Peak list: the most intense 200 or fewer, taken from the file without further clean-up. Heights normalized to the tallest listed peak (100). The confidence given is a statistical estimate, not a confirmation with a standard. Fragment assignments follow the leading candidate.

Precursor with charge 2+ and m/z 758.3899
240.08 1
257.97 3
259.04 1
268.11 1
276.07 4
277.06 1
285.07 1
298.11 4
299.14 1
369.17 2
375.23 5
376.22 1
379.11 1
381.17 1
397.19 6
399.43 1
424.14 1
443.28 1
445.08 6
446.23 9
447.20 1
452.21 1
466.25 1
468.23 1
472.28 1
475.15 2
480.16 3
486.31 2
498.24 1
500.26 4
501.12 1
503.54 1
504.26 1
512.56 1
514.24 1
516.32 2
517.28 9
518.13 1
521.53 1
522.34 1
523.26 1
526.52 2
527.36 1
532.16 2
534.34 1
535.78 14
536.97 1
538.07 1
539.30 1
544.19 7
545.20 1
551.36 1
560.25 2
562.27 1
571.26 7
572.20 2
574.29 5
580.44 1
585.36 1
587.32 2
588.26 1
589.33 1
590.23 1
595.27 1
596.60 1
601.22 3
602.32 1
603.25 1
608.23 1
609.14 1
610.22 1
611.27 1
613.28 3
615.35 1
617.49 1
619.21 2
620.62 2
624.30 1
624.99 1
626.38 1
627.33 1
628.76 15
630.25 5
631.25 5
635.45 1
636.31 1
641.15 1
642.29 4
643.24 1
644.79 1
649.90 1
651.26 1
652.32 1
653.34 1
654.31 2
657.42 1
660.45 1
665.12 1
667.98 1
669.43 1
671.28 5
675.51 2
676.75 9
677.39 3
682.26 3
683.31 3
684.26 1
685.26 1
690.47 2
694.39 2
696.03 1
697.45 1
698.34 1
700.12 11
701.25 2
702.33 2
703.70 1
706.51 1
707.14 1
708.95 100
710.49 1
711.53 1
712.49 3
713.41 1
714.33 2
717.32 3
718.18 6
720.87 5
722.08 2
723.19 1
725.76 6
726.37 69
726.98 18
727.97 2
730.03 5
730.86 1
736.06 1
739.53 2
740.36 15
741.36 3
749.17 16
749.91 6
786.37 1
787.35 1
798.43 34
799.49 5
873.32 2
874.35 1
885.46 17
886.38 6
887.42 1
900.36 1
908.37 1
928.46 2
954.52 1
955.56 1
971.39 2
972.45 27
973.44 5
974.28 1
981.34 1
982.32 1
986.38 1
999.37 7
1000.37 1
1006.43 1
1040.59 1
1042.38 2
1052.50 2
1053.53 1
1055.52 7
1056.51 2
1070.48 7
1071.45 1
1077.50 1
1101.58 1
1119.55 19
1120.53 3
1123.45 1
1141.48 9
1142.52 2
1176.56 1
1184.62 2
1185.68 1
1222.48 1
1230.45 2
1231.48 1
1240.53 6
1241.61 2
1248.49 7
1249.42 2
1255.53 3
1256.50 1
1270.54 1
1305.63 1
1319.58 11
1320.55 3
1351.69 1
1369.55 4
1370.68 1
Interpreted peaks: y2 276.07; a4 369.17; y3 375.23; y3 isotope 376.22; b4 397.19; y4 446.23; y4 isotope 447.20; y5-NH3 500.26; y5-NH3 isotope 501.12; y5 517.28; y5 isotope 518.13; b5 544.19; b5 isotope 545.20; y6 630.25; b6 631.25; b7-H2O or y14-H2O^2+ 700.12; y14^2+ 708.95; b7 718.18; parent-H2O^2+ 749.17; y8 798.43; y8 isotope 799.49; y9 885.46; b9 886.38; b9 isotope 887.42; y10 972.45; y10 isotope 973.44; b10 999.37; b10 isotope 1000.37; b11 1070.48; b11 isotope 1071.45; y11 1119.55; y11 isotope 1120.53; b12 1141.48; b12 isotope 1142.52; b13 1240.53; b13 isotope 1241.61; y12 1248.49; y12 isotope 1249.42; y13 1319.58; y13 isotope 1320.55; b14 1369.55; b14 isotope 1370.68
Peptide call: VPAEM[Oxidation]SSPALAAVEK
Conf.: secure
Molecular formula: C65H110N16O23S
Explained intensity: 48%
Backbone bonds with an ion: 13 of 14
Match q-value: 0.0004
Precursor neutral mass: 1514.765 Da
Order not fixed by the main ion series: P8-A9

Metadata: Acquired on Orbitrap Fusion ETD with CID. MS2 resolution: low (0.5 m/z tolerance). The peptides are synthetic standards.